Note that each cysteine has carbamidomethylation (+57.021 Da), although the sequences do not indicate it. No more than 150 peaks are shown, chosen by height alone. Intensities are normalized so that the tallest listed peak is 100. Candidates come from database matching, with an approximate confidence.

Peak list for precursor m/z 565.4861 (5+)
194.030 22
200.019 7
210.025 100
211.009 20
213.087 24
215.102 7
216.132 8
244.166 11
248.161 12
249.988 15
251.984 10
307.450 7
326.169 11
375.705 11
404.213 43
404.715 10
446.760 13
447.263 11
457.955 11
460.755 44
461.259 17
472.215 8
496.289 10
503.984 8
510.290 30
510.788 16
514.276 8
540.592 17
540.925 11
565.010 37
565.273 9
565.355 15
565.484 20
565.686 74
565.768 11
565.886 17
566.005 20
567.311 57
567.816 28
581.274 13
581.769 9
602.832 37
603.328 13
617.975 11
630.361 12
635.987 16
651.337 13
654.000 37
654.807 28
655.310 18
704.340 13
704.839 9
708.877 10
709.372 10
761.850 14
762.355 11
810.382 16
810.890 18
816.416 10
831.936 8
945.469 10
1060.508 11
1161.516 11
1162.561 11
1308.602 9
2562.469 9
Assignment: RTAANHVGLVNAPDVFTDEADRPETK
Match confidence: firm
Formula: C120H191N37O42
Theoretical neutral mass: 2822.3947 Da
Neutral mass: 2822.394 Da
Interpreted peaks: [(248.161, "y2"), (630.361, "y5"), (816.416, "y7"), (945.469, "y8"), (1060.508, "y9"), (1161.516, "y10"), (581.274, "y10²⁺"), (1308.602, "y11"), (654.807, "y11²⁺"), (704.340, "y12²⁺"), (761.850, "y13²⁺"), (810.382, "y14²⁺"), (540.592, "y14³⁺"), (514.276, "b5"), (651.337, "b6"), (326.169, "b6²⁺"), (375.705, "b7²⁺"), (404.213, "b8²⁺"), (460.755, "b9²⁺"), (510.290, "b10²⁺"), (567.311, "b11²⁺"), (602.832, "b12²⁺"), (708.877, "b14²⁺"), (831.936, "b16²⁺"), (565.484, "prec⁵⁺"), (213.087, "int PD"), (215.102, "int DV"), (472.215, "int EADR"), (404.715, "b8²⁺ iso1"), (461.259, "b9²⁺ iso1"), (510.788, "b10²⁺ iso1"), (540.925, "y14³⁺ iso1"), (567.816, "b11²⁺ iso1"), (655.310, "y11²⁺ iso1"), (704.839, "y12²⁺ iso1"), (762.355, "y13²⁺ iso1"), (810.890, "y14²⁺ iso1")]

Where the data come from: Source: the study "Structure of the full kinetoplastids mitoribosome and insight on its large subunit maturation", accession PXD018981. The study covers Leishmania tarentolae and Trypanosoma cruzi cruzi. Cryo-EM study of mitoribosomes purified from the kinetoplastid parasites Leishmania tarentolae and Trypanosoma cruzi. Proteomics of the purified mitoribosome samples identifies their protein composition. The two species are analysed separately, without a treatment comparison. Protein digestion was performed with trypsin. The mass spectrometer was Q Exactive.